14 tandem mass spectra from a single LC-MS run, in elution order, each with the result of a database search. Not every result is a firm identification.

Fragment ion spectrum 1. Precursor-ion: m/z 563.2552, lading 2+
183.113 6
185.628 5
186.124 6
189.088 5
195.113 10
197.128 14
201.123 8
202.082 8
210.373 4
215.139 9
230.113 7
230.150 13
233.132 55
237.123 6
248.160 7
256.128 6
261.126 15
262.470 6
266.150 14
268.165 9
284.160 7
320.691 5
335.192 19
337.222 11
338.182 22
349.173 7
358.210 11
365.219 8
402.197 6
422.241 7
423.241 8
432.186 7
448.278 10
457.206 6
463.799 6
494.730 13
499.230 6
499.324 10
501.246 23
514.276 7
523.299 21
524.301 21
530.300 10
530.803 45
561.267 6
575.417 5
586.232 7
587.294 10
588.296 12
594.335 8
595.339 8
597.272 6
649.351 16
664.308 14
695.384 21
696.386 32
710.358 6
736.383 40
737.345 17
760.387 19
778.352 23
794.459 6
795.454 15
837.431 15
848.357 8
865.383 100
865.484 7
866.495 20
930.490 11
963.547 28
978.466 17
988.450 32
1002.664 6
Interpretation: M(+15.99)LSNYYYR (prob. 99%)
Source protein: Fido domain-containing protein (CT2139, Q8KAL7)
Fragment matches: 197.128 [b(2)-64]; 233.132 [a(2)]; 261.126 [b(2)]; 284.160 [b(3)-64]; 338.182 [y(2)]; 501.246 [y(3)]; 561.267 [b(5)-64]; 664.308 [y(4)]; 778.352 [y(5)]; 848.357 [y(6)-17]; 865.383 [y(6)]; 978.466 [y(7)]
Probable second peptide in the scan: TKQTYDLTSSNLSTK, charge 3, m/z 562.96; its peaks: 230.150 [b(2)]; 248.160 [y(2)]; 335.192 [y(3)]; 358.210 [b(3)]; 448.278 [y(4)]; 649.351 [y(6)]; 736.383 [y(7)]; 737.345 [b(6)]; 837.431 [y(8)]

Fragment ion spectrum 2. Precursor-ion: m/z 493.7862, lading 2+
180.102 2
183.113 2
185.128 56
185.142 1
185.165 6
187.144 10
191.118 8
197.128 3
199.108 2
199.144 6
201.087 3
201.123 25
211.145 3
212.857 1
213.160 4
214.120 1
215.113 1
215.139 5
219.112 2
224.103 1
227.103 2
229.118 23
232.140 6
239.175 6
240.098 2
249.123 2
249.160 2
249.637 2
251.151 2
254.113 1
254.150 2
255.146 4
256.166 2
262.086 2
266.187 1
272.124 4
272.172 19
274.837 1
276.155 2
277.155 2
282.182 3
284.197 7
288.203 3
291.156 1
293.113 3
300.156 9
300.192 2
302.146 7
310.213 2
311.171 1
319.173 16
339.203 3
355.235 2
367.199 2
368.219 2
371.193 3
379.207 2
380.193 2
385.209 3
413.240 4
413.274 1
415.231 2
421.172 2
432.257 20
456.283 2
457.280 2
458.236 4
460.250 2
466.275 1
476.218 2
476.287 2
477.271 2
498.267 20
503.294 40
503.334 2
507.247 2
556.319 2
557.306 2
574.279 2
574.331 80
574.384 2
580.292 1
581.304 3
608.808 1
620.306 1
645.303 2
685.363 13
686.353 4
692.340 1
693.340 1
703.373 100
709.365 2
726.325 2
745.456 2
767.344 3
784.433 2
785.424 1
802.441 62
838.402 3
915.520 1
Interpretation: ALVEAAISGR (prob. 99%)
Source protein: D-alanine--D-alanine ligase (ddl, Q8KCR8)
Fragment matches: 183.113 [internal IS-18]; 185.128 [b(2)]; 185.165 [internal LV-28]; 201.087 [internal EA]; 201.123 [internal IS]; 213.160 [internal LV]; 215.113 [y(2)-17]; 229.118 [internal VE]; 232.140 [y(2)]; 254.113 [internal EAA-18]; 256.166 [internal AAI]; 266.187 [b(3)-18]; 272.124 [internal EAA]; 284.197 [b(3)]; 300.156 [internal VEA]; 302.146 [y(3)-17]; 319.173 [y(3)]; 371.193 [internal VEAA]; 385.209 [internal EAAI]; 413.240 [b(4)]; 415.231 [y(4)-17]; 432.257 [y(4)]; 503.294 [y(5)]; 556.319 [y(6)-18]; 557.306 [y(6)-17]; 574.331 [y(6)]; 685.363 [y(7)-18]; 686.353 [y(7)-17]; 703.373 [y(7)]; 784.433 [y(8)-18]; 802.441 [y(8)]; 915.520 [y(9)]

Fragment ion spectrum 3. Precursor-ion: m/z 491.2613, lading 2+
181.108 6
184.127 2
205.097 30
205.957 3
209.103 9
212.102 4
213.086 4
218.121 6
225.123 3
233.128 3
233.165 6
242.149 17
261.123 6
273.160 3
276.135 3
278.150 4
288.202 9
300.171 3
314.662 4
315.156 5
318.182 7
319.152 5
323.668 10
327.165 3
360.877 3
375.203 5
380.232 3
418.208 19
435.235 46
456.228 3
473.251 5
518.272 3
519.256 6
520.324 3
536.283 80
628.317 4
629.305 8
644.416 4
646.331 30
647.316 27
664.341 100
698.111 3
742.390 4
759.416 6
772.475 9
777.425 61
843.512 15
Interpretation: GFIQTPYR (prob. 99%)
Source protein: DNA-directed RNA polymerase subunit beta (rpoB, Q8KG15)
Fragment matches: 205.097 [b(2)]; 233.128 [internal PY-28]; 242.149 [internal IQ]; 261.123 [internal PY]; 300.171 [b(3)-18]; 318.182 [b(3)]; 323.668 [y(5)-18^2]; 327.165 [internal QTP]; 418.208 [y(3)-17]; 435.235 [y(3)]; 518.272 [y(4)-18]; 519.256 [y(4)-17]; 536.283 [y(4)]; 646.331 [y(5)-18]; 647.316 [y(5)-17]; 664.341 [y(5)]; 759.416 [y(6)-18]; 777.425 [y(6)]

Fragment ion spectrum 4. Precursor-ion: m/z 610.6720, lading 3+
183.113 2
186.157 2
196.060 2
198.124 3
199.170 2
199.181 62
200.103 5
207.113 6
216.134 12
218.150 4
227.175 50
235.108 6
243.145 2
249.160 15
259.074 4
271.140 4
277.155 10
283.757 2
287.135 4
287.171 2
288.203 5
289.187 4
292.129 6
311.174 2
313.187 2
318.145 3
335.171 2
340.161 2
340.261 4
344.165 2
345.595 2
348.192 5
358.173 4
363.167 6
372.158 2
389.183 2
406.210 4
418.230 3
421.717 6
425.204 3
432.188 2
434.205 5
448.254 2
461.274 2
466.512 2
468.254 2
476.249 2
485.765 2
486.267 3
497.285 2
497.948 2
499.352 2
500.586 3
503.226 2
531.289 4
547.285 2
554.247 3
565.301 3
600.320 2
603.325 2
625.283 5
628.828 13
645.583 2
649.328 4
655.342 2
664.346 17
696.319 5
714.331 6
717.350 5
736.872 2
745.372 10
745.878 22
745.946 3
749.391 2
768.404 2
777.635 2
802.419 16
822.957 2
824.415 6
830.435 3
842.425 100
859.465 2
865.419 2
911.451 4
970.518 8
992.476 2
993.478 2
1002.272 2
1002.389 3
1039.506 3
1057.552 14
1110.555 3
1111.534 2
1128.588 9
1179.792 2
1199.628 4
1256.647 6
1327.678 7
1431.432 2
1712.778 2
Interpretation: LLIYAGAASKPPTEEAAK (prob. 99%)
Source protein: ABC transporter, periplasmic substrate-binding protein (CT0670, Q8KEL8)
Fragment matches: 198.124 [internal SK-18]; 199.181 [a(2)]; 200.103 [internal AGA]; 207.113 [internal YA-28]; 216.134 [internal SK]; 218.150 [y(2)]; 227.175 [b(2)]; 235.108 [internal YA]; 249.160 [internal IY-28]; 271.140 [internal AGAA]; 277.155 [internal IY]; 287.135 [internal GAAS]; 287.171 [internal ASK]; 289.187 [y(3)]; 292.129 [internal YAG]; 313.187 [internal SKP]; 340.261 [b(3)]; 348.192 [internal IYA]; 363.167 [internal YAGA]; 418.230 [y(4)]; 421.717 [y(8)^2]; 425.204 [internal PPTE]; 461.274 [internal LIYA]; 485.765 [y(9)^2]; 486.267 [y(9)^2 isotope]; 554.247 [internal PPTEE]; 600.320 [y(12)^2]; 625.283 [internal PPTEEA]; 628.828 [y(13)^2]; 655.342 [y(14)-18^2]; 664.346 [y(14)^2]; 736.872 [y(15)-18^2]; 745.372 [y(7)]; 745.878 [y(15)^2]; 802.419 [y(16)^2]; 824.415 [y(8)-18]; 842.425 [y(8)]; 970.518 [y(9)]; 1057.552 [y(10)]; 1128.588 [y(11)]; 1199.628 [y(12)]; 1256.647 [y(13)]; 1327.678 [y(14)]

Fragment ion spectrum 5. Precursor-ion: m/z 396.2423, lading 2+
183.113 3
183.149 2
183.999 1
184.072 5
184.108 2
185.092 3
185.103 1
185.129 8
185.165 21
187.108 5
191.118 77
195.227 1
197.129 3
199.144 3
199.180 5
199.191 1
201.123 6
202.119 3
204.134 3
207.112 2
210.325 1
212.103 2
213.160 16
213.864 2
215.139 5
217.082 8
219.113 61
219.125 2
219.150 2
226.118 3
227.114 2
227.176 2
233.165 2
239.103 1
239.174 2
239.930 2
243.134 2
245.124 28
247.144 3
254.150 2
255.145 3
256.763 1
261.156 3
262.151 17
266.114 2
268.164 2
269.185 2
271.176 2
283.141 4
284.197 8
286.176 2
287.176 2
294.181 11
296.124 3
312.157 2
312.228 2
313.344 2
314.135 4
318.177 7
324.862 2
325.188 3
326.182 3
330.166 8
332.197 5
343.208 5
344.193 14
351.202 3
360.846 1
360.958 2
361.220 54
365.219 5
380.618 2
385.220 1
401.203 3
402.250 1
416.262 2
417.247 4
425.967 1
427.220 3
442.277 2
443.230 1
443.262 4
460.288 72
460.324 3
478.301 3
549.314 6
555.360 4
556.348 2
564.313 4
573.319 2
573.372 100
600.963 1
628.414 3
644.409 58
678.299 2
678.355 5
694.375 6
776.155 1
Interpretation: FALVVSR (prob. 99%)
Source protein: 6,7-dimethyl-8-ribityllumazine synthase (ribH, Q8KAW4)
Fragment matches: 185.129 [internal AL]; 185.165 [internal LV-28]; 187.108 [internal VS]; 191.118 [a(2)]; 199.144 [internal VV]; 213.160 [internal LV]; 219.113 [b(2)]; 245.124 [y(2)-17]; 262.151 [y(2)]; 268.164 [internal VVS-18]; 284.197 [internal ALV]; 286.176 [internal VVS]; 312.228 [internal LVV]; 332.197 [b(3)]; 343.208 [y(3)-18]; 344.193 [y(3)-17]; 361.220 [y(3)]; 442.277 [y(4)-18]; 443.262 [y(4)-17]; 460.288 [y(4)]; 555.360 [y(5)-18]; 556.348 [y(5)-17]; 573.372 [y(5)]; 644.409 [y(6)]

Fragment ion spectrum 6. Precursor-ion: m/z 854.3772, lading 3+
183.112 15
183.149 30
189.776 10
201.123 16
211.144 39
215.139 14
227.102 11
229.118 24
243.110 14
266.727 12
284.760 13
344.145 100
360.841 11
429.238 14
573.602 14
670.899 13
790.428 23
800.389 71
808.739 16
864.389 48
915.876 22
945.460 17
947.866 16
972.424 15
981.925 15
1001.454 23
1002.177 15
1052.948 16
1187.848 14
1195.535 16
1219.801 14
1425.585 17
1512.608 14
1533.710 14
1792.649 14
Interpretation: IDDLPLYNQDDEEHPTESM(+15.99)QR (prob. 90%)
Source protein: NADPH-dependent FMN reductase-like domain-containing protein (CT1462, Q8KCF9)
Fragment matches: 201.123 [a(2)]; 229.118 [b(2)]; 344.145 [b(3)]; 800.389 [y(7)-64]; 864.389 [y(7)]; 1001.454 [y(8)]; 1052.948 [y(17)^2]; 1195.535 [y(10)-64]; 1425.585 [y(12)-64]

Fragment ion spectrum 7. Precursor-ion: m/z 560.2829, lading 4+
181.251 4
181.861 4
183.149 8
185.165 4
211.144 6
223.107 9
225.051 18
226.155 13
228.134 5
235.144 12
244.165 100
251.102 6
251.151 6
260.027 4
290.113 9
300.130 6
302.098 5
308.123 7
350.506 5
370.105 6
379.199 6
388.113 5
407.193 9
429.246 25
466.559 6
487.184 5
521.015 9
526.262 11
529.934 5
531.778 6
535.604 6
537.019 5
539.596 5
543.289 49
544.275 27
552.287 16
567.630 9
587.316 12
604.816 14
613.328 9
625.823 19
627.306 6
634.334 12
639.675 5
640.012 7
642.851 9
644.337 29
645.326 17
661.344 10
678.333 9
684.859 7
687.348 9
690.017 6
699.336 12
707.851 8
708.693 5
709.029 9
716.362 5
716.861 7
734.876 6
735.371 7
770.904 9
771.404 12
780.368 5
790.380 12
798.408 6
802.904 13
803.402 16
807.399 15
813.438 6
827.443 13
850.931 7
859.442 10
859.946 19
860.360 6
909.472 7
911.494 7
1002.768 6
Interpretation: NGSYVLHRPLFM(+15.99)YTNGQPK (prob. 99%)
Source protein: Phosphate-binding protein (CT0895, Q8KDZ9)
Fragment matches: 226.155 [y(2)-18]; 244.165 [y(2)]; 290.113 [internal GSY-18]; 300.130 [internal NGQ]; 308.123 [internal GSY]; 407.193 [internal GSYV]; 429.246 [y(4)]; 526.262 [y(5)-17]; 535.604 [y(13)^3]; 543.289 [y(5)]; 627.306 [y(6)-17]; 634.334 [b(11)-17^2]; 642.851 [b(11)^2]; 644.337 [y(6)]; 707.851 [b(12)-17^2]; 708.693 [y(18)^3]; 709.029 [y(18)^3 isotope]; 716.362 [b(12)^2]; 716.861 [b(12)^2 isotope]; 770.904 [y(13)-64^2]; 771.404 [y(13)-64^2 isotope]; 790.380 [y(7)-17]; 802.904 [y(13)^2]; 803.402 [y(13)^2 isotope]; 807.399 [y(7)]; 827.443 [y(14)-64^2]; 850.931 [y(14)-17^2]; 859.442 [y(14)^2]; 859.946 [y(14)^2 isotope]; 909.472 [b(8)-18]

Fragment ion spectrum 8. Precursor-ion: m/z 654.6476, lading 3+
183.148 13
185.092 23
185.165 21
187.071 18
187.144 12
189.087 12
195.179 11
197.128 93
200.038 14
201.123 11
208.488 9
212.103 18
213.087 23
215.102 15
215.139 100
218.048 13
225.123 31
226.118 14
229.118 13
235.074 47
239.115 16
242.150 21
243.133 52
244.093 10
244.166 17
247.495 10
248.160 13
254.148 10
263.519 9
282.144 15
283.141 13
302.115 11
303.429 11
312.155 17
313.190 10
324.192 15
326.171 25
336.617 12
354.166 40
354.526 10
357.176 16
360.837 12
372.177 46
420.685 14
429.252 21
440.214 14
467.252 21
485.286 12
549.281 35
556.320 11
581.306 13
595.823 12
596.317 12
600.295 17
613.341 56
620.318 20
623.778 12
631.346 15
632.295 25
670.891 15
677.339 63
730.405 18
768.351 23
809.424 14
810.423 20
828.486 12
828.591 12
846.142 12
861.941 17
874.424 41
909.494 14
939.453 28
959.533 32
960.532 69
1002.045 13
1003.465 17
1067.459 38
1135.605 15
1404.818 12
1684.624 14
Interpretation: EIELVDPVENM(+15.99)GAQM(+15.99)VR (prob. 90%)
Source protein: Chaperonin GroEL (groEL, Q8KF02)
Fragment matches: 215.139 [a(2)]; 225.123 [b(2)-18]; 243.133 [b(2)]; 312.155 [internal VDP]; 326.171 [internal PVE]; 354.166 [b(3)-18]; 372.177 [b(3)]; 440.214 [internal PVEN]; 467.252 [b(4)-18]; 485.286 [y(4)-64]; 549.281 [y(4)]; 556.320 [y(5)-64]; 600.295 [y(11)-64^2]; 613.341 [y(6)-64]; 620.318 [y(5)]; 623.778 [y(11)-17^2]; 632.295 [y(11)^2]; 677.339 [y(6)]; 874.424 [y(8)-64]; 1003.465 [y(9)-64]; 1067.459 [y(9)]

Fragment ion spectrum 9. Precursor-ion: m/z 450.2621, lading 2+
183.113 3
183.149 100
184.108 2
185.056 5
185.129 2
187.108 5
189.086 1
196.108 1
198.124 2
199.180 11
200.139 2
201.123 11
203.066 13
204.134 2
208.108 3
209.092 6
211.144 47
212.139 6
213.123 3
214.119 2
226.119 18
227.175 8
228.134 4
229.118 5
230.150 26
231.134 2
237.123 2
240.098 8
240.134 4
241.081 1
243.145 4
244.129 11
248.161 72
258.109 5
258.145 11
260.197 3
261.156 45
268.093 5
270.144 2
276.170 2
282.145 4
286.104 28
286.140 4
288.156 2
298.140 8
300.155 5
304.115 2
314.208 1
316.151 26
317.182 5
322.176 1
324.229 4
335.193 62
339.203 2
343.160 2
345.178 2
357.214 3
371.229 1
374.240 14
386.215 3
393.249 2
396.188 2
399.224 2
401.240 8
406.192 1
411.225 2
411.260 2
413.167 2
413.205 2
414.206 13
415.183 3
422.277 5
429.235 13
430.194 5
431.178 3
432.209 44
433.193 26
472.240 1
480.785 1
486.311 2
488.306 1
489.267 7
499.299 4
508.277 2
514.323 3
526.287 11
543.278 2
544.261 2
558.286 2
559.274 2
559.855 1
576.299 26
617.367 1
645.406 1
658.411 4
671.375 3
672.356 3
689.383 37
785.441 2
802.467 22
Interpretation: ILSPDLNK (prob. 90%)
Source protein: Uncharacterized protein (CT1700, Q8KBT3)
Fragment matches: 199.180 [a(2)]; 227.175 [b(2)]; 243.145 [y(2)-18]; 244.129 [y(2)-17]; 261.156 [y(2)]; 314.208 [b(3)]; 357.214 [y(3)-17]; 374.240 [y(3)]; 393.249 [b(4)-18]; 411.260 [b(4)]; 472.240 [y(4)-17]; 489.267 [y(4)]; 508.277 [b(5)-18]; 526.287 [b(5)]

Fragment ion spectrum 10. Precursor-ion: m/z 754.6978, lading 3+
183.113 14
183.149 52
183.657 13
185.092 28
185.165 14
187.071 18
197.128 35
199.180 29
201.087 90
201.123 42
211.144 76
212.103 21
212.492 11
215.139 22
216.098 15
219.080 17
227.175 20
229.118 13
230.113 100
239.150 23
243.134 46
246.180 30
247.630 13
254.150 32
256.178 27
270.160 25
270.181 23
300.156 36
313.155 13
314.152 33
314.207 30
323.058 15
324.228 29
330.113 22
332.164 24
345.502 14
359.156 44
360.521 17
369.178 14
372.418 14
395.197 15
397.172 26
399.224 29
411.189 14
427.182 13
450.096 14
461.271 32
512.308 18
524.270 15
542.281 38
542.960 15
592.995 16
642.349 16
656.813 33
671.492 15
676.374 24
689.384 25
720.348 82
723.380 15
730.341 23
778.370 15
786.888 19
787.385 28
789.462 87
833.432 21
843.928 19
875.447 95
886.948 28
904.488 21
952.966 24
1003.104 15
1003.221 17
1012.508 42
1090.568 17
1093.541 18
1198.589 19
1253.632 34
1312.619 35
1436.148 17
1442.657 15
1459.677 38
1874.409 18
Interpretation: SAAEMSLLFDNAHGELDNTVK (prob. 99%)
Source protein: DNA polymerase III subunit alpha (dnaE, Q8KE50)
Fragment matches: 212.103 [b(3)-18]; 230.113 [b(3)]; 246.180 [y(2)]; 300.156 [internal GEL]; 314.152 [internal MSL-18]; 314.207 [internal SLL]; 332.164 [internal MSL]; 359.156 [b(4)]; 461.271 [y(4)]; 542.281 [y(10)^2]; 656.813 [y(12)^2]; 689.384 [y(6)]; 730.341 [y(13)^2]; 778.370 [y(14)-17^2]; 786.888 [y(14)^2]; 787.385 [y(14)^2 isotope]; 875.447 [y(8)]; 886.948 [y(16)^2]; 1012.508 [y(9)]; 1312.619 [y(12)]; 1442.657 [y(13)-17]; 1459.677 [y(13)]
Probable second peptide in the scan: VRYWDLPYQIR, charge 2, m/z 754.90; its peaks: 256.178 [b(2)]; 676.374 [y(5)]; 720.348 [b(5)]; 789.462 [y(6)]; 833.432 [b(6)]; 904.488 [y(7)]; 1090.568 [y(8)]; 1093.541 [b(8)]; 1253.632 [y(9)]

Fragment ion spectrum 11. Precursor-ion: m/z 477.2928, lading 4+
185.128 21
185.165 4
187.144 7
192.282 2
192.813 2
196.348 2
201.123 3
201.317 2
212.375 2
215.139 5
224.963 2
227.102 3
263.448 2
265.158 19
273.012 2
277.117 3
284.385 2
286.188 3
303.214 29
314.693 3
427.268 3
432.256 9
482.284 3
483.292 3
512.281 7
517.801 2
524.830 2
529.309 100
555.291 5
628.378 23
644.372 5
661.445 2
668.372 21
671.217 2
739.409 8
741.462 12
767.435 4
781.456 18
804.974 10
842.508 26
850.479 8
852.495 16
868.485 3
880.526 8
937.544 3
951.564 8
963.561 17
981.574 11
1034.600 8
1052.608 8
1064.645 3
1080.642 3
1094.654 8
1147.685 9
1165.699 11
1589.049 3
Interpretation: IALSVRPDLVTLVPEKR (prob. 99%)
Source protein: Pyridoxine 5'-phosphate synthase (pdxJ, Q8KFJ5)
Fragment matches: 185.128 [b(2)]; 187.144 [internal TL-28]; 201.123 [internal LS]; 215.139 [internal TL]; 227.102 [internal PE]; 265.158 [y(4)^2]; 286.188 [y(2)-17]; 303.214 [y(2)]; 314.693 [y(5)^2]; 432.256 [y(3)]; 483.292 [b(9)^2]; 512.281 [y(4)-17]; 529.309 [y(4)]; 628.378 [y(5)]; 741.462 [y(6)]; 804.974 [y(14)^2]; 842.508 [y(7)]; 852.495 [b(8)]; 1064.645 [b(10)]; 1147.685 [b(11)-18]; 1165.699 [b(11)]

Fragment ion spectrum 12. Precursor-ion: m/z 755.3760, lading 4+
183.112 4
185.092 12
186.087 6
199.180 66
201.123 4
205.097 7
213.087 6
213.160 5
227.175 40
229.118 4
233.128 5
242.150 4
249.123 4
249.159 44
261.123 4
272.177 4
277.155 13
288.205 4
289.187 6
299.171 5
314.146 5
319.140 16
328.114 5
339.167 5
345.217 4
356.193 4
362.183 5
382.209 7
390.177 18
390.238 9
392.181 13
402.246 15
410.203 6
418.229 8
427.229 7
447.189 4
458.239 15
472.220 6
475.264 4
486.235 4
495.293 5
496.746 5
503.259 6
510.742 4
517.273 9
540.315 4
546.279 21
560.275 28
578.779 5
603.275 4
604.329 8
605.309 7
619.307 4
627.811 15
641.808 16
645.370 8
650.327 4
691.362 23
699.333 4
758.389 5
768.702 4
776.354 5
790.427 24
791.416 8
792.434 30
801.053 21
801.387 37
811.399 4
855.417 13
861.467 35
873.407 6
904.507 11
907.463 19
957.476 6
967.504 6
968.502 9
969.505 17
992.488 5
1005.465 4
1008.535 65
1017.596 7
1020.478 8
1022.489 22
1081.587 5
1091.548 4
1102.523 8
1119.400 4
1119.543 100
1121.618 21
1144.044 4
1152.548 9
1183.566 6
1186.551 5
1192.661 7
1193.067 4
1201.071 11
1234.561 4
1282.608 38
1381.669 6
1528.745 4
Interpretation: LIYIDPPYNTGKDFVYPDDFKDNIR (prob. 99%)
Source protein: site-specific DNA-methyltransferase (adenine-specific) (mod, Q8KDY6)
Fragment matches: 199.180 [a(2)]; 227.175 [b(2)]; 288.205 [y(2)]; 328.114 [internal PDD]; 390.238 [b(3)]; 392.181 [internal YID]; 402.246 [y(3)]; 472.220 [internal PPYN]; 517.273 [y(4)]; 560.275 [y(9)^2]; 603.275 [internal PDDFK]; 641.808 [y(10)^2]; 645.370 [y(5)]; 768.702 [y(19)^3]; 792.434 [y(6)]; 801.053 [y(20)^3]; 801.387 [y(20)^3 isotope]; 907.463 [y(7)]; 1005.465 [y(8)-17]; 1022.489 [y(8)]; 1102.523 [y(9)-17]; 1119.543 [y(9)]; 1144.044 [y(19)-17^2]; 1152.548 [y(19)^2]; 1201.071 [y(20)^2]; 1282.608 [y(10)]; 1381.669 [y(11)]; 1528.745 [y(12)]
Probable second peptide in the scan: LGANAILGVSM(+15.99)AFAR, charge 2, m/z 753.91; its peaks: 242.150 [b(3)]; 356.193 [b(4)]; 427.229 [b(5)]; 540.315 [b(6)]; 967.504 [y(9)]

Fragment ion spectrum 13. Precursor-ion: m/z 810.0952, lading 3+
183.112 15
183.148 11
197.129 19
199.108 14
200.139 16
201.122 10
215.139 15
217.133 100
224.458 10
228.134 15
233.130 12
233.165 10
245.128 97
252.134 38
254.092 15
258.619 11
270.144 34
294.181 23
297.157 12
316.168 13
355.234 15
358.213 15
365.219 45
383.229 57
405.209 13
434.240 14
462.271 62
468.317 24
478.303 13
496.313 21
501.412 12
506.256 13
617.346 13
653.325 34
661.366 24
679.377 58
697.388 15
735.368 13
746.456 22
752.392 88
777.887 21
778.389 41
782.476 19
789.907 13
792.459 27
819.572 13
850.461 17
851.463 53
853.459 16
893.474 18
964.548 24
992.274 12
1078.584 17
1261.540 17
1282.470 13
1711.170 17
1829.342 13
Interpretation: VPLESPVAGLNGSENLVVFTTER (prob. 90%)
Source protein: Aspartokinase/homoserine dehydrogenase (CT2030, Q8KAX1)
Fragment matches: 197.129 [b(2)]; 228.134 [internal VAG]; 405.209 [y(3)]; 506.256 [y(4)]; 653.325 [y(5)]; 735.368 [y(6)-17]; 752.392 [y(6)]; 789.907 [y(14)^2]; 850.461 [b(9)]; 851.463 [y(7)]; 964.548 [y(8)]; 1078.584 [y(9)]

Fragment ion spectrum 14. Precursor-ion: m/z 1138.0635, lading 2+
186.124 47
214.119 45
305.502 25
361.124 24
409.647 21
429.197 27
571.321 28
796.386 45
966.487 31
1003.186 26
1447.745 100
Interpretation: NVIDEAWPGDVIGLYDNGSLK (prob. 60%) / anything else (prob. 40%)
Fragment matches: 186.124 [a(2)]; 214.119 [b(2)]; 429.197 [internal IDEA]; 796.386 [y(7)]; 966.487 [y(9)]; 1447.745 [y(14)]

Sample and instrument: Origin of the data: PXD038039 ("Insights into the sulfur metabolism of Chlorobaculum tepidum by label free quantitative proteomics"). Sampled organism(s): Chlorobaculum tepidum TLS. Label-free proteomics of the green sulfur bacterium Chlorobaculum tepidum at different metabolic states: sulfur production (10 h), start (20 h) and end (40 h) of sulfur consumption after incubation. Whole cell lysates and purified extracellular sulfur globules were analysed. Sample details: material: whole cell lysate; time: 40 hours post incubation. Digest: trypsin. Fragmented using HCD.